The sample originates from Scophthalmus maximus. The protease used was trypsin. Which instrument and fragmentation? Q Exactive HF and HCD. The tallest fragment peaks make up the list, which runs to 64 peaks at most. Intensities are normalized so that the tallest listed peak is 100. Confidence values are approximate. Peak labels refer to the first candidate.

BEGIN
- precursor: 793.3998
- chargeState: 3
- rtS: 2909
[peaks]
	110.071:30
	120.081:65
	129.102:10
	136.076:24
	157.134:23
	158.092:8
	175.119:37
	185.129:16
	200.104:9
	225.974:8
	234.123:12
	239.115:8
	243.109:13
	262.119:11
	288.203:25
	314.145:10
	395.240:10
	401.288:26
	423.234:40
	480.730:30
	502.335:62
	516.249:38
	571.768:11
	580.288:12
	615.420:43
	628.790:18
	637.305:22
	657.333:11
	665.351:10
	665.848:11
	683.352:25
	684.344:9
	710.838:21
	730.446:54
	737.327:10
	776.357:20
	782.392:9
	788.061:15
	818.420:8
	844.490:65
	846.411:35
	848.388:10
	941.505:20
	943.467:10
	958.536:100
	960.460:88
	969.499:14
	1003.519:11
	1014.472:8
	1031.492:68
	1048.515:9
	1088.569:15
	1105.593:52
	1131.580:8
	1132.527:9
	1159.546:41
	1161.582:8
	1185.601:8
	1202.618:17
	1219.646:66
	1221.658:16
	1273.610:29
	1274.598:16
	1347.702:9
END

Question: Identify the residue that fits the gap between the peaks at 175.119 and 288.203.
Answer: With a residue mass of 113.084, leucine or isoleucine (L/I) matches the gap of 113.084.

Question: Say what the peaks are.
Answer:
175.119: y1
288.203: y2
401.288: y3
502.335: y4
615.420: y5
730.446: y6
844.490: y7
958.536: y8
1105.593: y9
1219.646: y10
1347.702: y11
185.129: b2
423.234: b4
683.352: b6
846.411: b7
960.460: b8
480.730: b8^2
1031.492: b9
516.249: b9^2
1159.546: b10
580.288: b10^2
1273.610: b11
637.305: b11^2
710.838: b12^2
158.092: y1-NH3
941.505: y8-NH3
1088.569: y9-NH3
1202.618: y10-NH3
665.848: y11-NH3^2
1014.472: b9-NH3
571.768: b10-NH3^2
628.790: b11-NH3^2
157.134: a2
395.240: a4
818.420: a7
200.104: internal AQ
234.123: internal NF-CO
239.115: internal TH
243.109: internal QN
262.119: internal NF
314.145: internal NAQ
737.327: internal PYYNAQ
110.071: Imm-H
120.081: Imm-F
136.076: Imm-Y

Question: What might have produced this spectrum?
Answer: AITHPYYNAQNFNNDITLLR
Probability: 0.99